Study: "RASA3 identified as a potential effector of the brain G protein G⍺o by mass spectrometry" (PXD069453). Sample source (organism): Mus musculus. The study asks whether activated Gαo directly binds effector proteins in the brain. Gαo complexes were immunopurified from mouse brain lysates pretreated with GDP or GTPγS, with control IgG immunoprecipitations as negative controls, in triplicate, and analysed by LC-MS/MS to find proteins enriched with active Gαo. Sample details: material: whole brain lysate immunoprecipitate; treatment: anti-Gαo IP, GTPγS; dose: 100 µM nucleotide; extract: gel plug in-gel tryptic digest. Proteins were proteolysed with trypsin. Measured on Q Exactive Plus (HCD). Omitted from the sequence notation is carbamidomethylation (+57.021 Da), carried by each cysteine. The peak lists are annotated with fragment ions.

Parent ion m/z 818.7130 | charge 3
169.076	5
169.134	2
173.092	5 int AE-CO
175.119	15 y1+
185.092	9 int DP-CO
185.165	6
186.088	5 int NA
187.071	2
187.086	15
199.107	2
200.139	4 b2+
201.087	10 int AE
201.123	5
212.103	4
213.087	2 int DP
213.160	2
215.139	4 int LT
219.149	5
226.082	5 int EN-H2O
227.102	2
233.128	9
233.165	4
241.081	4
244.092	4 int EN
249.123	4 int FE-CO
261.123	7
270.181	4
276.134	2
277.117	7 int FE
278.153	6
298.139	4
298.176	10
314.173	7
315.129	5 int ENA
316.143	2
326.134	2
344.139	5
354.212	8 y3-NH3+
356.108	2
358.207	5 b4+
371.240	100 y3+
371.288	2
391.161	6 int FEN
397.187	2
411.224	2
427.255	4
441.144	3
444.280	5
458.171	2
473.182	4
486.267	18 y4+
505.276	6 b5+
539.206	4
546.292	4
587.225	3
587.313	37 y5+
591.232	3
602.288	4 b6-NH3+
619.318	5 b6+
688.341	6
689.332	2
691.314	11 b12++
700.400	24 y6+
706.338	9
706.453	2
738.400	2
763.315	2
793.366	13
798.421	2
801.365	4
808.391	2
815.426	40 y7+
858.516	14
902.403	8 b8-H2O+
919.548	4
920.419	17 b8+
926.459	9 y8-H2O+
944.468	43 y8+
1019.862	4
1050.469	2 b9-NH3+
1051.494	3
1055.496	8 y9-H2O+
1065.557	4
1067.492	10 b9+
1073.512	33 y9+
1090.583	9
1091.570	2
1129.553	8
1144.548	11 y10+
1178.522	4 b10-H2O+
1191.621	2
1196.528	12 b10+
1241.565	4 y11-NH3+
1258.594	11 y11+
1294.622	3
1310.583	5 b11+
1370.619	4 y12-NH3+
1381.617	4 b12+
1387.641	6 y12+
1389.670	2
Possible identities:
* KASAFNS[Formyl]WFENAEEDLTDPVR | 40%
Observed mass: 2453.117 Da